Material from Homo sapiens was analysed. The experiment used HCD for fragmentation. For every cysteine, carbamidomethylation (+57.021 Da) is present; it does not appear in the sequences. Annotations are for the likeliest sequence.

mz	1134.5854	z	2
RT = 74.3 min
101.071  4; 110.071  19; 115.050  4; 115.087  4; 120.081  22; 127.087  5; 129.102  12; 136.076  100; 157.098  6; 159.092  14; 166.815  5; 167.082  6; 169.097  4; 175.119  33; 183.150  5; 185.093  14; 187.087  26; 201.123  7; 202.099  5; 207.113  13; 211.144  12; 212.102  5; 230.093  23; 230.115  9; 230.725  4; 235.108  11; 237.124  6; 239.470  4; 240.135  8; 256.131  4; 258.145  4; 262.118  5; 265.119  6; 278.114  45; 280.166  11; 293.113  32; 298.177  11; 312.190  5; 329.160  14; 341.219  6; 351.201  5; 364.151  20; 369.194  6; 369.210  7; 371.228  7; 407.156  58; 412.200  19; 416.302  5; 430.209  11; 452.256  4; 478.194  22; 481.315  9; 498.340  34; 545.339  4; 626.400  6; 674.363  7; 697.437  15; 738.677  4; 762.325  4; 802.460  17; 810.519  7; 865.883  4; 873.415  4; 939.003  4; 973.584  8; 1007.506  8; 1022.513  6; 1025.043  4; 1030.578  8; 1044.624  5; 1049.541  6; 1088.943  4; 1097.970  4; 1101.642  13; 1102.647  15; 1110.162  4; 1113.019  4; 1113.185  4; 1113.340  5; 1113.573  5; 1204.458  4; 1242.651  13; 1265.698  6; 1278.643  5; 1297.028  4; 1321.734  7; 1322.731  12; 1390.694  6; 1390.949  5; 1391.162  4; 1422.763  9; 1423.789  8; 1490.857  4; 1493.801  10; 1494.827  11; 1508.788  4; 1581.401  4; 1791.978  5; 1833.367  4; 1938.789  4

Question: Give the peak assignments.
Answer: y1 +R 175.119, y4 +PLL 498.340, y5 +Q 626.400, y6 +A 697.437, y7 +L 810.519, y8 +Y 973.584, y9 +A 1044.624, y10 +G 1101.642, y12 +GY 1321.734, y13 +T 1422.763, y14 +A 1493.801, b1 +[Carbamyl]-A 115.050, b2 +Y 278.114, b3 +E 407.156, b4 +A 478.194, y4-NH3 481.315, internal ATG-H2O 212.102, internal ATG 230.115, internal APS 256.131, internal PSL-H2O 280.166, internal PSL 298.177, internal YEA 364.151, immonium Q 101.071, immonium Y 136.076, y10 isotope 1102.647, y12 isotope 1322.731

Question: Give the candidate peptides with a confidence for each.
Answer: {"[Carbamyl]-AYEAPSLATGYGAYLAQPLLR": "near certain, 99%"}

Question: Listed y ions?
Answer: y1, y4, y5, y6, y7, y8, y9, y10, y12, y13 and y14.